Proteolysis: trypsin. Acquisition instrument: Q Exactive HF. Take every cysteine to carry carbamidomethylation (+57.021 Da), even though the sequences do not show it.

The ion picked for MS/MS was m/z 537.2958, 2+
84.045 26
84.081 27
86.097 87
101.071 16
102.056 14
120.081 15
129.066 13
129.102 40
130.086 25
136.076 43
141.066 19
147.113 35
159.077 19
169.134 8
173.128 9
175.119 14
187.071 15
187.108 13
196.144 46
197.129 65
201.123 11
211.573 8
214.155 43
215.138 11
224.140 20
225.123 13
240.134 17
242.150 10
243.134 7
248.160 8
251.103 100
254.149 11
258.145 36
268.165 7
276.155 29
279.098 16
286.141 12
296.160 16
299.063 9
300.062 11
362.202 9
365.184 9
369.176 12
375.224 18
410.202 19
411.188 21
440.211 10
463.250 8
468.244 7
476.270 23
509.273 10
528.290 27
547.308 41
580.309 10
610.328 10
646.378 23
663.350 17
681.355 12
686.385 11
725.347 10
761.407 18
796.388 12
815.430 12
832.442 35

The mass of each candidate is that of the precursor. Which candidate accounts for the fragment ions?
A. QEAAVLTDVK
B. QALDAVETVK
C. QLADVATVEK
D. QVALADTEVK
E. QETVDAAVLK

It's C: QLADVATVEK. For the b and y ions, the match counts are 1 for A, 4 for B, 9 for C, 3 for D and 1 for E.

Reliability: very strong, 99%
Assignments: {"84.045": "immonium E-18", "84.081": "immonium K-17", "86.097": "immonium L/I", "101.071": "a1", "102.056": "immonium E", "129.102": "y1-18", "130.086": "y1-17", "147.113": "y1", "159.077": "int. AD-28", "173.128": "int. TV-28", "187.071": "int. AD", "201.123": "int. TV", "214.155": "a2", "224.140": "b2-18", "225.123": "b2-17", "242.150": "b2", "258.145": "y2-18", "276.155": "y2", "286.141": "int. ADV", "296.160": "b3-17", "375.224": "y3", "410.202": "b4-18", "411.188": "b4-17", "476.270": "y4", "509.273": "b5-18", "528.290": "parent-18^2", "547.308": "y5", "580.309": "b6-18", "646.378": "y6", "681.355": "b7-18", "761.407": "y7", "832.442": "y8"}